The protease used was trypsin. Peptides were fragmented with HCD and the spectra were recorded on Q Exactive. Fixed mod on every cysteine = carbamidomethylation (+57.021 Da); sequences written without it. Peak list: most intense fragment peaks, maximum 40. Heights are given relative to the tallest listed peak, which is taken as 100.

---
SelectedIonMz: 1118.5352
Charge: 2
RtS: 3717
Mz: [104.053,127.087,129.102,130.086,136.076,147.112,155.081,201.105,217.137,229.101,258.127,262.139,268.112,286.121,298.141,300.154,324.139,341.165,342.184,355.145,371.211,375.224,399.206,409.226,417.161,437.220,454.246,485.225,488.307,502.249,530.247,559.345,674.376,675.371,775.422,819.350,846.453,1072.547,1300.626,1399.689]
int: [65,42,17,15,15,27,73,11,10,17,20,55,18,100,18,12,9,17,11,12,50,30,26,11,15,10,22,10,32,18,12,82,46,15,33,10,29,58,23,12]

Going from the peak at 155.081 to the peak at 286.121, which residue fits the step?
They sit 131.040 apart, and that matches methionine (M) (residue mass 131.040).

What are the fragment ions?
286.12 -> b3, 559.35 -> y5, 155.08 -> b2, 104.05 -> immonium M, 262.14 -> y2, 371.21 -> a4, 127.09 -> a2, 488.31 -> y4, 375.22 -> y3, 147.11 -> y1, 399.21 -> b4, 1300.63 -> y12, 258.13 -> a3, 502.25 -> a5, 268.11 -> b3-H2O, 298.14 -> internal-PEA, 229.10 -> internal-PM, 129.10 -> y1-H2O, 136.08 -> immonium Y, 130.09 -> y1-NH3, 530.25 -> b5, 342.18 -> internal-PMI, 201.11 -> internal-PM-CO, 819.35 -> b8-H2O

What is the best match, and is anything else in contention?
GPMIMSGYVNDPEATNALIDK
Assignment confidence: almost certain, 99%
Other contenders: none found

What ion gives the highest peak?
Peak at m/z 286.121, assigned b3: the first 3 residues (GPM), charge 1+.